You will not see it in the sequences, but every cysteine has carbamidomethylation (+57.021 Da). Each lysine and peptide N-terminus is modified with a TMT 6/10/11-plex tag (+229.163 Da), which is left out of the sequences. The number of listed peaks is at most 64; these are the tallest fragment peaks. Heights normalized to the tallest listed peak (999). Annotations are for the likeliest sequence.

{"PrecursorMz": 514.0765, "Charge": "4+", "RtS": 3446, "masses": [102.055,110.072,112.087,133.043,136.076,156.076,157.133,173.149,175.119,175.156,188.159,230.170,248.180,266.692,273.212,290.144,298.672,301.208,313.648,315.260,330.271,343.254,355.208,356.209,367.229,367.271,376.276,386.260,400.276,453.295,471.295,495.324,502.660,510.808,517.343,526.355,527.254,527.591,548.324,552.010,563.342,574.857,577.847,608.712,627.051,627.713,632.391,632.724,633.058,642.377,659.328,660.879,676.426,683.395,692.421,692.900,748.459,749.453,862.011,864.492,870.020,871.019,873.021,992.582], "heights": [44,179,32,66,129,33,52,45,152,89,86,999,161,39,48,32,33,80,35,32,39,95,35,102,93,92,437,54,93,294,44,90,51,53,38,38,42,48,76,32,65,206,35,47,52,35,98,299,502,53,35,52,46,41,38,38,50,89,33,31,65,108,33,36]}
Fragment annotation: imm Y 136.076, tag ion 230.170, a1+ 273.212, b1+ 301.208, y2++ 367.271, y1+ 376.276, b2+ 400.276, y4++ 453.295, y5++ 510.808, b5++ 517.343, y8+++ 552.010, b3+ 563.342, b6++ 574.857, b8++ 660.879, b4+ 676.426
Candidates, best first:
#1 AVYIKN[Deamidated]GDKK (99%)
Modified residues: deamidation on N6; Precursor error: +0.7 ppm; Explained intensity: 42%; From protein: Complement factor B (CFB, P81187); Protein's organism: Bos taurus

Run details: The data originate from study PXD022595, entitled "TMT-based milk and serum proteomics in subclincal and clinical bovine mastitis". organism=Bos taurus. The sample: material: serum. Protease: trypsin. Measurements were performed with Q Exactive as the instrument.